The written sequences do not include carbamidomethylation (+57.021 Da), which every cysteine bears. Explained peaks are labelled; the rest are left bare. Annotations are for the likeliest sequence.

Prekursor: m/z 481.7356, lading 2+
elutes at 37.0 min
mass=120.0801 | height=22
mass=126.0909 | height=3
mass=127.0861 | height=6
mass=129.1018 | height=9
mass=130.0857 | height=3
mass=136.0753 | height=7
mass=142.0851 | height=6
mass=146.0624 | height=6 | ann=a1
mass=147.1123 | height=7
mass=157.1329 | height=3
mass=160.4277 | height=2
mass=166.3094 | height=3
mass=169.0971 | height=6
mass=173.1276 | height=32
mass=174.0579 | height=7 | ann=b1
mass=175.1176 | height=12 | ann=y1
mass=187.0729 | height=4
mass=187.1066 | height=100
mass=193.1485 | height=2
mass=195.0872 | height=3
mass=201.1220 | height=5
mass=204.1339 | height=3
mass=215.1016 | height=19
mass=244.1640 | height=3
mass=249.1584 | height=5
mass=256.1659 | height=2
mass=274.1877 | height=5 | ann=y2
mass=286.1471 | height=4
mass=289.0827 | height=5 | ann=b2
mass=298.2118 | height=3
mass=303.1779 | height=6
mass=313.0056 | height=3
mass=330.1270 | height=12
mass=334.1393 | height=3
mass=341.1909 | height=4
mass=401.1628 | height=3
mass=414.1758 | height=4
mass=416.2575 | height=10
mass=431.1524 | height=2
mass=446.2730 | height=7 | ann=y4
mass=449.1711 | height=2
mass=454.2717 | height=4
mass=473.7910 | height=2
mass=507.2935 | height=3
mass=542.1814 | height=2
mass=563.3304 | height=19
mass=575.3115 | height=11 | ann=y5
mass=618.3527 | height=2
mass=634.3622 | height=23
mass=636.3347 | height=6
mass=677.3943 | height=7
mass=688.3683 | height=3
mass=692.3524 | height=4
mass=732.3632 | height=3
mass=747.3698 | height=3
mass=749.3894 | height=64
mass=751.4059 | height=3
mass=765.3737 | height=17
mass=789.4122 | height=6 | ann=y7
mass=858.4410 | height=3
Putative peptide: [+42.0106]-MDVETAVR, probability 0.90
PTMs: acetylation on the N-terminus
Elemental formula: C39H67N11O15S
Monoisotopic mass: 961.4539 Da
Explained intensity: 11%
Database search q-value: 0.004

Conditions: The biological source of the sample is Caenorhabditis elegans. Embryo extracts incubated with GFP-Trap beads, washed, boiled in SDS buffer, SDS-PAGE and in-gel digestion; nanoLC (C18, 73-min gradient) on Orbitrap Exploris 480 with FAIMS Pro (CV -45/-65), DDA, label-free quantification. Conditions of this sample: material: embryos; treatment: heat stress (26 °C); extract: GFP-Trap immunoprecipitation. Enzyme used for proteolysis: trypsin. Data were collected with HCD fragmentation on Orbitrap Exploris 480.